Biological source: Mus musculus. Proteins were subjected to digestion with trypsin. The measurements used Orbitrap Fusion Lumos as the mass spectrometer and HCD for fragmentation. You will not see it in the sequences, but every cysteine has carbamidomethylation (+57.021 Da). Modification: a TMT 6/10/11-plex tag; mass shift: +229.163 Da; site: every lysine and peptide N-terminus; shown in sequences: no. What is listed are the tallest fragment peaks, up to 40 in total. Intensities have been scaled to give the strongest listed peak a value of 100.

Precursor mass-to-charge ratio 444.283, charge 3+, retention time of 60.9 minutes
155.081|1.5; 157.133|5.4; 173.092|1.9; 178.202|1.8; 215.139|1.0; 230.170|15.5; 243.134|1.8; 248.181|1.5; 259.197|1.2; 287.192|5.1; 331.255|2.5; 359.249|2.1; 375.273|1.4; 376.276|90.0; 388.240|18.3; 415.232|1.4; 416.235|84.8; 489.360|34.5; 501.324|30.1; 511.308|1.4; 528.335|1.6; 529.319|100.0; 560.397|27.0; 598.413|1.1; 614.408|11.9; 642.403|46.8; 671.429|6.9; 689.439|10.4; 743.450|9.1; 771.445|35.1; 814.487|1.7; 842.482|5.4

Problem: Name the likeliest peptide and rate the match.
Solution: GELLEAIK
Confidence in the match: 99%
Other possibilities: none close

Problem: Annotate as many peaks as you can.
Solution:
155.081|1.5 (?); 157.133|5.4 (?); 173.092|1.9 (?); 178.202|1.8 (?); 215.139|1.0 (internal EL-CO); 230.170|15.5 (tag ion); 243.134|1.8 (internal EL); 248.181|1.5 (?); 259.197|1.2 (a1); 287.192|5.1 (b1); 331.255|2.5 (?); 359.249|2.1 (y1-NH3); 375.273|1.4 (?); 376.276|90.0 (y1); 388.240|18.3 (a2); 415.232|1.4 (?); 416.235|84.8 (b2); 489.360|34.5 (y2); 501.324|30.1 (a3); 511.308|1.4 (b3-H2O); 528.335|1.6 (?); 529.319|100.0 (b3); 560.397|27.0 (y3); 598.413|1.1 (?); 614.408|11.9 (a4); 642.403|46.8 (b4); 671.429|6.9 (y4-H2O); 689.439|10.4 (y4); 743.450|9.1 (a5); 771.445|35.1 (b5); 814.487|1.7 (a6); 842.482|5.4 (b6)

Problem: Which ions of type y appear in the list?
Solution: y1, y2, y3 and y4.